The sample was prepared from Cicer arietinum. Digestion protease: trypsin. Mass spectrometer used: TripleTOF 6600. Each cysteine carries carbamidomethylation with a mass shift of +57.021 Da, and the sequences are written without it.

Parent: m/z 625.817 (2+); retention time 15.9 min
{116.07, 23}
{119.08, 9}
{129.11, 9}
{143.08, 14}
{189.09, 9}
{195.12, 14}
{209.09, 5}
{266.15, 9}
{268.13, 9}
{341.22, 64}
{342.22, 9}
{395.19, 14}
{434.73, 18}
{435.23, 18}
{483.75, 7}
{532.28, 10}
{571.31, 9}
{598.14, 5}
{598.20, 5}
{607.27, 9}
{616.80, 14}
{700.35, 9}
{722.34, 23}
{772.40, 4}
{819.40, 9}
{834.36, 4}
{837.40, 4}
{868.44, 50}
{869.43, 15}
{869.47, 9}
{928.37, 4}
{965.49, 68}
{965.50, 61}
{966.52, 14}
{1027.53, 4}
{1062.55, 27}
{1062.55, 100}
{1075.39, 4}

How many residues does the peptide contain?
12 amino acid residues.

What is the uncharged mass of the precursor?
1249.619 Da [(m/z − 1.00728) × 2].

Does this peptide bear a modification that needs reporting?
The answer is no.

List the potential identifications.
* STPPPAETEPPK (high)

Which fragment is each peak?
189.09 is b2, 268.13 is b3-H2O, 341.22 is y3, 395.19 is int PPAE, 434.73 is y8²⁺, 571.31 is y5, 616.80 is p-H2O²⁺, 700.35 is y6, 868.44 is y8, 965.49 is y9, 1062.55 is y10

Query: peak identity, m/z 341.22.
m/z 341.22 is due to y3, that is, the last 3 residues (PPK), charge 1+.

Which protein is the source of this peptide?
Methyl-CpG-binding domain-containing protein 11 isoform X1 (LOC101494095, A0A1S2YMH3), residues 93 to 104.